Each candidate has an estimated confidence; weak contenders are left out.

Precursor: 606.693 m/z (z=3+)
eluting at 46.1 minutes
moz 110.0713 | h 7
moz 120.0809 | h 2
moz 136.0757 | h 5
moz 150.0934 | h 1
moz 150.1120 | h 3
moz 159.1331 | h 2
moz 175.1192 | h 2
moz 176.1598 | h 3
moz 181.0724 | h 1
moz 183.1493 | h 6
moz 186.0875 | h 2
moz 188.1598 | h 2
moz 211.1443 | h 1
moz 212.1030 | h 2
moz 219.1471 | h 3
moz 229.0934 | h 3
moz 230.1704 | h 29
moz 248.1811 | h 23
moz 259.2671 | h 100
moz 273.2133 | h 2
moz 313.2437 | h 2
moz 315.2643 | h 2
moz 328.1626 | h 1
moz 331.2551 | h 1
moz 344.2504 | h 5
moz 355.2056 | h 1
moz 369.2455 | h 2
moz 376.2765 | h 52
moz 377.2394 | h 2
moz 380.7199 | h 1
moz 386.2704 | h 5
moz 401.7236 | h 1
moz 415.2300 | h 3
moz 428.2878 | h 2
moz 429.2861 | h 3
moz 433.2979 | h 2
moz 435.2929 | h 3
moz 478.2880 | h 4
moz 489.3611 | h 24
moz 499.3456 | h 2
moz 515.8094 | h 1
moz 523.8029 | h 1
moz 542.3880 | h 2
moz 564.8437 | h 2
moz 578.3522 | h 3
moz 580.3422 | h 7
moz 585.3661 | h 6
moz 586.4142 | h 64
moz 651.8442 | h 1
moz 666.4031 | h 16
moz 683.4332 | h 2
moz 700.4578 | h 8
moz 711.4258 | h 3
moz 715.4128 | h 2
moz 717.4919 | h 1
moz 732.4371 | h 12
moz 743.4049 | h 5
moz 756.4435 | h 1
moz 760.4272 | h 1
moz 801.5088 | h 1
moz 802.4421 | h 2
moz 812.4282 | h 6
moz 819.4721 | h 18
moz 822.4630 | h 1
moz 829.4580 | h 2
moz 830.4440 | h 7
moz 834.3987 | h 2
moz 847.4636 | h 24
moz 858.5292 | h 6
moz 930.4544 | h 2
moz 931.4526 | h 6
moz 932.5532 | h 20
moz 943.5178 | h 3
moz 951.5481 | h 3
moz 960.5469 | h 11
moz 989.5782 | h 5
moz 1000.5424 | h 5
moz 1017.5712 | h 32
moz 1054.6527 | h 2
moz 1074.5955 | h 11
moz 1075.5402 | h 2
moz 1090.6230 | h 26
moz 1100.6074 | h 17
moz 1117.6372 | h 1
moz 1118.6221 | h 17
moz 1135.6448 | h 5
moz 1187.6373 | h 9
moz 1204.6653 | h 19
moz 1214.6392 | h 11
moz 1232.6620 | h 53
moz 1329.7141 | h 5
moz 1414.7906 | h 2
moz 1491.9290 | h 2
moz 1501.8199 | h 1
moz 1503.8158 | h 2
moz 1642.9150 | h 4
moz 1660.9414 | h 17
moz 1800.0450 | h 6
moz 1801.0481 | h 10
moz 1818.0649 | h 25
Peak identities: y1 (376.2765), y2 (489.3611), y3 (586.4142), y4 (700.4578), y5 (801.5088), y6 (858.5292), b1 (386.2704), b4 (760.4272), b4++ (380.7199), b5 (847.4636), b6 (960.5469), b7 (1017.5712), b8 (1118.6221), b9 (1232.6620), b10 (1329.7141), y4-NH3 (683.4332), y11-H2O (1414.7906), b3-NH3 (580.3422), b4-NH3 (743.4049), b5-H2O (829.4580), b5-NH3 (830.4440), b5-H2O++ (415.2300), b6-NH3 (943.5178), b7-NH3 (1000.5424), b8-H2O (1100.6074), a4 (732.4371), a5 (819.4721), a6 (932.5532), a7 (989.5782), a8 (1090.6230), a9 (1204.6653), precursor (1818.0649), internal PI-CO (183.1493), internal PI (211.1443), internal PN (212.1030), Y immonium (136.0757), cleaved tag (230.1704)
Putative peptide: (tmt)-RPNYSLGTNPIK(tmt) (confidence 0.99)
Elemental formula: C76[13C]8H138N20[15N]2O22
Cleavages seen: 9 of 11
Species: Bacillus subtilis
Measured neutral mass: 1817.057 Da

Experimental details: Organism(s): Bacillus subtilis PY79. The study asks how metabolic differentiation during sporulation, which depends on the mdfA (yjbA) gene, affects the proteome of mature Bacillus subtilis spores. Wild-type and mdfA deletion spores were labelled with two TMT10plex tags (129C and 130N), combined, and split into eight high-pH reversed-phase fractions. Sample details: strain: PY79; material: mature spores; extract: high pH reversed-phase peptide fraction; fraction: 6. The sample was digested using trypsin. Mass spectrometer: Orbitrap Fusion.